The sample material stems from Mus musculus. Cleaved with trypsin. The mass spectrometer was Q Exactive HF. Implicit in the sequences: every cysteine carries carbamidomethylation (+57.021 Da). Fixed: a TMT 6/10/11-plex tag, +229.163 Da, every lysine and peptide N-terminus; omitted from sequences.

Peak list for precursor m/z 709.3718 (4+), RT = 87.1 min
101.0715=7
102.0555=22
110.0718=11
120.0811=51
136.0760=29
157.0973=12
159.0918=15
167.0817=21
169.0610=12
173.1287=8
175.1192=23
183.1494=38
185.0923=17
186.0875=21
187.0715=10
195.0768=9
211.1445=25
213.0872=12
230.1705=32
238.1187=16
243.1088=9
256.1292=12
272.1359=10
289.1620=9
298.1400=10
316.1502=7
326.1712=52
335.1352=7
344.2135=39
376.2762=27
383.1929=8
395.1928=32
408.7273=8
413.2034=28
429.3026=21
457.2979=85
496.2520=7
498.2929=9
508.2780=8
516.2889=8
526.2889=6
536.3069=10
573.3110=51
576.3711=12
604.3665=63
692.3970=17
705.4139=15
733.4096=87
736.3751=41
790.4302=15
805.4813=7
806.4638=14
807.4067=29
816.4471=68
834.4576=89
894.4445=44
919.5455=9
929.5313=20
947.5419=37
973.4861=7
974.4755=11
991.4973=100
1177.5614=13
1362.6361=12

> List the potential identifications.
NLFETLPLDSIGQGEPSAYGNINR
Posterior probability: 0.99

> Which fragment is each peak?
* 991.4973 = y9
* 834.4576 = b5
* 733.4096 = b4
* 457.2979 = b2
* 816.4471 = b5-H2O
* 604.3665 = b3
* 326.1712 = int PLD
* 573.3110 = y5
* 120.0811 = F immonium
* 894.4445 = y8
* 736.3751 = y6
* 344.2135 = b1
* 183.1494 = int LP-CO
* 947.5419 = b6
* 230.1705 = intact tag
* 136.0760 = Y immonium
* 807.4067 = y7
* 413.2034 = int PLDS
* 211.1445 = int LP
* 175.1192 = y1
* 102.0555 = E immonium
* 429.3026 = a2
* 186.0875 = int GQ
* 167.0817 = int PS-H2O
* 929.5313 = b6-H2O
* 185.0923 = int PS
* 238.1187 = int PSA-H2O
* 705.4139 = a4
* 806.4638 = a5
* 1177.5614 = y11
* 157.0973 = int PS-CO
* 169.0610 = int GE-H2O
* 256.1292 = int PSA
* 1362.6361 = y13
* 576.3711 = a3
* 974.4755 = y9-NH3
* 272.1359 = y2-NH3
* 298.1400 = int LDS-H2O
* 187.0715 = int GE
* 243.1088 = int GQG
* 919.5455 = a6
* 289.1620 = y2
* 516.2889 = y4
* 101.0715 = Q immonium
* 973.4861 = y9-H2O
* 316.1502 = int LDS
* 335.1352 = int YGN
* 496.2520 = y9²⁺
* 526.2889 = int PLDSI

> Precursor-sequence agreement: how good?
Calculation gives m/z 709.3685, hence an error of +4.6 ppm.

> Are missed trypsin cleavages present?
No missed sites.

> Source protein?
Xin actin-binding repeat-containing protein 1 (Xirp1, O70373), residues 447 to 470.